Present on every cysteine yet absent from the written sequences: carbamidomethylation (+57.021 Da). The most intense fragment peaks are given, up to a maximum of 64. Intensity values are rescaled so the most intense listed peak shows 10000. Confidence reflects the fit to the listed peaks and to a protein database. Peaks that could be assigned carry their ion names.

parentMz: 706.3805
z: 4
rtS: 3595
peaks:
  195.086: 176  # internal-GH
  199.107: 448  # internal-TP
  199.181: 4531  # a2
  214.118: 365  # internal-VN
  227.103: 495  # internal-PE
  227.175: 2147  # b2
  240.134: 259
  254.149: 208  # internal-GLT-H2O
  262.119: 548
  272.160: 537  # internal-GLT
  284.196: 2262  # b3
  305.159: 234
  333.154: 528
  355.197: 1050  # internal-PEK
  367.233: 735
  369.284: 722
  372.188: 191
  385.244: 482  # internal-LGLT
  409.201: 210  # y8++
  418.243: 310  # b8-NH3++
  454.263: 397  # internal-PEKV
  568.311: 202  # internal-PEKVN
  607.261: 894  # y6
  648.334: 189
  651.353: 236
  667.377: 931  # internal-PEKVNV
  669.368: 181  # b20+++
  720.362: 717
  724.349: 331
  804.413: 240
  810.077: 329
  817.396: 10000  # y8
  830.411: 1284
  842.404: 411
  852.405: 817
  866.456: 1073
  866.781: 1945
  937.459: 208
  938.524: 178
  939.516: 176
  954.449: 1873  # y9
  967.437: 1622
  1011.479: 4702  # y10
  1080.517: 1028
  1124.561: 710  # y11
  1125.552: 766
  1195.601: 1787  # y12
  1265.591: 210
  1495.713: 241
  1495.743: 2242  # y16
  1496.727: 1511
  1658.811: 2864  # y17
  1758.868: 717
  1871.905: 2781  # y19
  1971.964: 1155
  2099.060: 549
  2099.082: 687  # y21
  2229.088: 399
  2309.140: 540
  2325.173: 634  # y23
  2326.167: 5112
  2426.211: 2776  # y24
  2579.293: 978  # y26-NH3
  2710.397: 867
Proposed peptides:
1) ILGLTPEKVNVYGGSVAIGHPLGCSGAR, probability 99%
Modifications: only the fixed ones
Theoretical neutral mass: 2821.4909 Da
Source protein: acetyl-CoA C-acetyltransferase (SMACR_05789, A0A8S8ZIR3)
Residues: 335-362

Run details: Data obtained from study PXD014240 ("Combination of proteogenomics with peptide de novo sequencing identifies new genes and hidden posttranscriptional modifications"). Sample origin: Sordaria macrospora. Conditions of this sample: strain: R19027 (wild type); genotype: wild type; genome: PRJNA391581; material: mycelium; time: 7 days; medium: BMM liquid medium; method: trypsin digestion, pH 8. Proteins were proteolysed with trypsin.